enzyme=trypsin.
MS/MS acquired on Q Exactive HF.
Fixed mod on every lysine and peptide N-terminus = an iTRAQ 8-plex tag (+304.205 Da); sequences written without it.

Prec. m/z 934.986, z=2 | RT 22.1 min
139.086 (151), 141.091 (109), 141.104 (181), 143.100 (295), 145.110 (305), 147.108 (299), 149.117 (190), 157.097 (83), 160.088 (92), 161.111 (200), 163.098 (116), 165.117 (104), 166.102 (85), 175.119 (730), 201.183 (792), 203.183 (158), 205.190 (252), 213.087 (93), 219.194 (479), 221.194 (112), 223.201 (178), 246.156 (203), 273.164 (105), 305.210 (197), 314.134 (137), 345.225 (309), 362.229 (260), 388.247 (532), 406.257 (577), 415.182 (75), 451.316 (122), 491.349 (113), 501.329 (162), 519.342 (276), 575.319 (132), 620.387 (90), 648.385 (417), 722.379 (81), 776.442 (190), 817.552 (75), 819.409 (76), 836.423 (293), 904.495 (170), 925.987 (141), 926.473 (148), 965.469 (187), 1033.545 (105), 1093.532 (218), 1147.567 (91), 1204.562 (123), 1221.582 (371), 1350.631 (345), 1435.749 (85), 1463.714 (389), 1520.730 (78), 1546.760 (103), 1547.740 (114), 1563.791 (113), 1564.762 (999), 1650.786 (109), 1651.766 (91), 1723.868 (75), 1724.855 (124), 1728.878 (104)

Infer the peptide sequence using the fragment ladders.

The 2+ precursor at m/z 934.986 corresponds to a neutral mass of 1867.957 Da.

With water plus a proton (19.018) as the starting point, the y ladder from the C-terminus reads:
y1 175.119: +156.101 = R
y2 246.156: +71.037 = A
y3 345.225: +99.069 = V
y5 575.319: +230.094 = a gap that fits E + T, or M + V (order open)
y6 722.379: +147.060 = F
y7 836.423: +114.044 = N
y8 965.469: +129.046 = E
y9 1093.532: +128.063 = Q
y10 1221.582: +128.050 = Q
y11 1350.631: +129.049 = E
y12 1463.714: +113.083 = L/I
MH+ exceeds the last y ion by 405.25, corresponding to T with the terminal +304.21

b series read N-terminus first; origin at a proton (1.007):
b1 406.257: +405.250 = T with the terminal +304.21
b2 519.342: +113.085 = L/I
b3 648.385: +129.043 = E
b4 776.442: +128.057 = Q
b5 904.495: +128.053 = Q
b6 1033.545: +129.050 = E

These steps get as far as TLEQQENF<gap 230.094>VAR, leaving the gaps open. Any L could be I.

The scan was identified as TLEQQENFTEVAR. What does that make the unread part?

230.094 Da is TE, whose residues add up to 230.090.
Whole peptide: calculated 1867.958 Da, measured 1867.957.

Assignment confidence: 99%
Fragment ions: [(175.119, "y1"), (406.257, "b1"), (648.385, "b3"), (1463.714, "y12"), (1221.582, "y10"), (1350.631, "y11"), (345.225, "y3"), (836.423, "y7"), (519.342, "b2"), (1093.532, "y9"), (246.156, "y2"), (305.210, "tag ion"), (776.442, "b4"), (965.469, "y8"), (904.495, "b5"), (501.329, "b2-H2O"), (926.473, "prec-NH3++"), (925.987, "prec-H2O++"), (575.319, "y5"), (1204.562, "y10-NH3"), (491.349, "a2"), (1033.545, "b6"), (620.387, "a3"), (722.379, "y6"), (819.409, "y7-NH3")]